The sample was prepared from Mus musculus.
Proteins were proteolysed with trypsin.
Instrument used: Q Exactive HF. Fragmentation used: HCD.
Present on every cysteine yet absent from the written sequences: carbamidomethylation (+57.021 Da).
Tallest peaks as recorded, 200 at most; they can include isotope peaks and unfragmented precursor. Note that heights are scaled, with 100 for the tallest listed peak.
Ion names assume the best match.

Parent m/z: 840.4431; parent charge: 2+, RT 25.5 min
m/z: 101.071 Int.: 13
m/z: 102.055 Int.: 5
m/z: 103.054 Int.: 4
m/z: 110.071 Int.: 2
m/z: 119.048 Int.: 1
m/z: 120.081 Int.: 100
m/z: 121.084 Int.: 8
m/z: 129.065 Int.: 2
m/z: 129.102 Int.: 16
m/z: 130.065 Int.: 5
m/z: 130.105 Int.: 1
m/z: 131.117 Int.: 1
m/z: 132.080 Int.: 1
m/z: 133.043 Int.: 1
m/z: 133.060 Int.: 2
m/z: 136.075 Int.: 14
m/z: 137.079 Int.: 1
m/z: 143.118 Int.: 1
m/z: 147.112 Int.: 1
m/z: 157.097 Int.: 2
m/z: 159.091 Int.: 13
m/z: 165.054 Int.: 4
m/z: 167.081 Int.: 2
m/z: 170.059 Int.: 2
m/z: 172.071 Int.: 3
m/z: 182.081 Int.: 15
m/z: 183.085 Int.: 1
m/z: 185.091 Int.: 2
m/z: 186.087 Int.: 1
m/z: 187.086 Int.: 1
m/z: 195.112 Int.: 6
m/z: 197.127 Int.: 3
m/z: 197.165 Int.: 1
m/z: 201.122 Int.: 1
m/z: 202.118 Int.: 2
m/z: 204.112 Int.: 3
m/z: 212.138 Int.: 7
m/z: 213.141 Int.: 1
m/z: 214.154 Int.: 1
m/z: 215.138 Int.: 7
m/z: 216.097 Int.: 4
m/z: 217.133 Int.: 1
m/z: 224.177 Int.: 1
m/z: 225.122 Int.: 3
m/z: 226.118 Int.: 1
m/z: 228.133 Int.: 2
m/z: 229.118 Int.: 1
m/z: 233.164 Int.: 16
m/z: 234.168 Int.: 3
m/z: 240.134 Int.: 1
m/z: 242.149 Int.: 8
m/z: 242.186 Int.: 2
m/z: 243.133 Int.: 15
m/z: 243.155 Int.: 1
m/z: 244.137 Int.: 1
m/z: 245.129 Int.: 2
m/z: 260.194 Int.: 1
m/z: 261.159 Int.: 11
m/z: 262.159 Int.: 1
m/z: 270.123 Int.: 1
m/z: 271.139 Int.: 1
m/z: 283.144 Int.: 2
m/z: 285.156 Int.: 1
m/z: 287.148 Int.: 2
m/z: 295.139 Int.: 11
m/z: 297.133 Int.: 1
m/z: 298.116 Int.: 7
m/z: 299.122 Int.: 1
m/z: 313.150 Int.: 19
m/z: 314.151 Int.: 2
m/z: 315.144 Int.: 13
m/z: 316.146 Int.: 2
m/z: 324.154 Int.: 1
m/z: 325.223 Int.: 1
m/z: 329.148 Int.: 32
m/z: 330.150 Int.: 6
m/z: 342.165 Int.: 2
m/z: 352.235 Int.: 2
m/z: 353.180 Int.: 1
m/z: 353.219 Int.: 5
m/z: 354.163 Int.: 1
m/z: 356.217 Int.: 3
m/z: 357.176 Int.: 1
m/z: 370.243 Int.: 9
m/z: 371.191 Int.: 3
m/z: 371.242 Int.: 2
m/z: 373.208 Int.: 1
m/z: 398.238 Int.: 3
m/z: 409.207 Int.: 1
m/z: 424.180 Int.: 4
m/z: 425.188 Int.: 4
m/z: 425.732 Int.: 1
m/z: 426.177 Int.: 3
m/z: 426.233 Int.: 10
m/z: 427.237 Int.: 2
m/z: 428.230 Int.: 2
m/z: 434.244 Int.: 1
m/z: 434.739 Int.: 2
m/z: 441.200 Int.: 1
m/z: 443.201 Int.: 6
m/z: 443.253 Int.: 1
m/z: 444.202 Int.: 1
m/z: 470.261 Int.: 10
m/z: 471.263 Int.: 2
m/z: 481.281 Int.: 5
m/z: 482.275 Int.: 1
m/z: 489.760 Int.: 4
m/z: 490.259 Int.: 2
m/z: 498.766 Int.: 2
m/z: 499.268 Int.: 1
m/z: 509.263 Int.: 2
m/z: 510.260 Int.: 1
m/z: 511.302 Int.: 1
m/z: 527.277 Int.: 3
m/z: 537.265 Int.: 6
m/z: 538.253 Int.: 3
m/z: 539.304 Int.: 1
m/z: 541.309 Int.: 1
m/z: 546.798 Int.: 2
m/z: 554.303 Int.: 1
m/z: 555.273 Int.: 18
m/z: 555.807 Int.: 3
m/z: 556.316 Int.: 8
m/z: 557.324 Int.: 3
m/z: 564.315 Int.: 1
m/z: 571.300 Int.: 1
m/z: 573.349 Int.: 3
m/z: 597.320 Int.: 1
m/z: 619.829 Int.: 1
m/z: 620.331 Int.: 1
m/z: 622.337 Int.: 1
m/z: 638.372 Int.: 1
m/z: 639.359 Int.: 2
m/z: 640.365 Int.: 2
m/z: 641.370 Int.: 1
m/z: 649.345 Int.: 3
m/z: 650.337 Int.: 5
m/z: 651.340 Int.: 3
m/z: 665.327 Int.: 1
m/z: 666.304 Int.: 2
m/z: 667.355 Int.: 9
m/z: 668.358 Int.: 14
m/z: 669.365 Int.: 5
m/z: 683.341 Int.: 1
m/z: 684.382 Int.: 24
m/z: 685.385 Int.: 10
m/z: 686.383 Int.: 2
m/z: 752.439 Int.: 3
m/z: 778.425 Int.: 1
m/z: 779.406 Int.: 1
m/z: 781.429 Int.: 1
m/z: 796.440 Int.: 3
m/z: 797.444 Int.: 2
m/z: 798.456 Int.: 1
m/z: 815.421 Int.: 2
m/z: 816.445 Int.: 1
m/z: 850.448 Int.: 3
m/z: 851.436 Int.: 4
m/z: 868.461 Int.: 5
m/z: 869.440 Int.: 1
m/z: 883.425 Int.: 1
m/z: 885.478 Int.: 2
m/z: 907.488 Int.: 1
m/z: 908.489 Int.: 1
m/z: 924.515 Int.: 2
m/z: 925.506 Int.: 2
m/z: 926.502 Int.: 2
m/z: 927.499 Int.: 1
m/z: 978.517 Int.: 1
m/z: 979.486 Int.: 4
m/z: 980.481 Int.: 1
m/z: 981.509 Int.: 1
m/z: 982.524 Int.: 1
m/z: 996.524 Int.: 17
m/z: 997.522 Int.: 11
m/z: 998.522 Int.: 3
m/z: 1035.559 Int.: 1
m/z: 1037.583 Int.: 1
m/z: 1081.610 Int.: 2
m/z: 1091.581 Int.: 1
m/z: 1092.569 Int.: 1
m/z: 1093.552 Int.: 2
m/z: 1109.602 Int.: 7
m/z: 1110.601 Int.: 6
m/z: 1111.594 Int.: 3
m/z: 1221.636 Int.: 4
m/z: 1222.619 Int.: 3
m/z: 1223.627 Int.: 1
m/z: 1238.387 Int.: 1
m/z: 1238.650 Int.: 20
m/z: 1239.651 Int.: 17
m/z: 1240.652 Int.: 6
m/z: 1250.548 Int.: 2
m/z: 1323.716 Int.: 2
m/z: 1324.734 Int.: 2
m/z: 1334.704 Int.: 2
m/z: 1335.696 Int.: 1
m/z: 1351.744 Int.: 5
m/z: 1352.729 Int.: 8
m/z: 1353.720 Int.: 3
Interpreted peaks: 101.071 immonium Q, 102.055 immonium E, 120.081 immonium F, 121.084 immonium F+i, 136.075 immonium Y, 137.079 immonium Y+i, 157.097 internal PS-CO, 159.091 immonium W, 167.081 internal PS-H2O, 182.081 y1, 183.085 y1+i, 185.091 internal PS, 214.154 internal LQ-CO, 215.138 internal LE-CO, 216.097 internal SQ, 224.177 b2-H2O, 225.122 internal LE-H2O, 226.118 internal QP, 233.164 internal LF-CO, 234.168 internal LF-CO+i, 242.149 internal LQ, 242.186 b2, 243.133 internal LE, 244.137 internal LE+i, 261.159 internal LF, 287.148 internal QW-CO, 295.139 internal QPS-H2O, 313.150 internal QPS, 314.151 internal QPS+i, 315.144 internal QW, 316.146 internal QW+i, 329.148 y2, 330.150 y2+i, 352.235 b3-H2O, 353.180 internal QLE-H2O, 353.219 b3-NH3, 356.217 internal LEL, 370.243 b3, 371.191 internal QLE, 425.732 b7-H2O(2+), 426.233 internal PSQL, 427.237 internal PSQL+i, 428.230 internal LQW, 434.739 b7(2+), 443.201 internal QWQ, 444.202 internal QWQ+i, 489.760 b8-H2O(2+), 490.259 b8-H2O(2+)+i, 498.766 b8(2+), 499.268 b8(2+)+i, 539.304 b4-NH3, 546.798 b9-NH3(2+), 555.273 internal PSQLE, 556.316 b4, 557.324 b4+i, 619.829 b10(2+), 620.331 b10(2+)+i, 667.355 b5-NH3, 668.358 internal PSQLEL, 669.365 internal PSQLEL+i, 684.382 b5, 685.385 b5+i, 686.383 b5+2i, 781.429 b6, 850.448 b7-H2O, 851.436 b7-NH3, 868.461 b7, 978.517 b8-H2O, 979.486 b8-NH3, 980.481 b8-NH3+i, 996.524 b8, 997.522 b8+i, 998.522 b8+2i, 1081.610 a9, 1092.569 b9-NH3, 1109.602 b9, 1110.601 b9+i, 1221.636 b10-NH3, 1238.650 b10, 1239.651 b10+i, 1240.652 b10+2i, 1334.704 b11-NH3, 1335.696 b11-NH3+i, 1351.744 b11
Best candidate: KLQWQPSQLELFY
Confidence: very strong, 99%
Lower-ranked matches: none
Elemental formula: C81H118N18O21 | Mass error: -0.1 ppm | Backbone bonds with an ion: 11 of 12 | Protein match: NACHT, LRR and PYD domains-containing protein 3 (Nlrp3, Q8R4B8) | Protein positions: 618-630 | Species: Mus musculus | Measured neutral mass: 1678.872 Da | Cleavage: one end was not made by the enzyme | Order taken from the database: K1-L2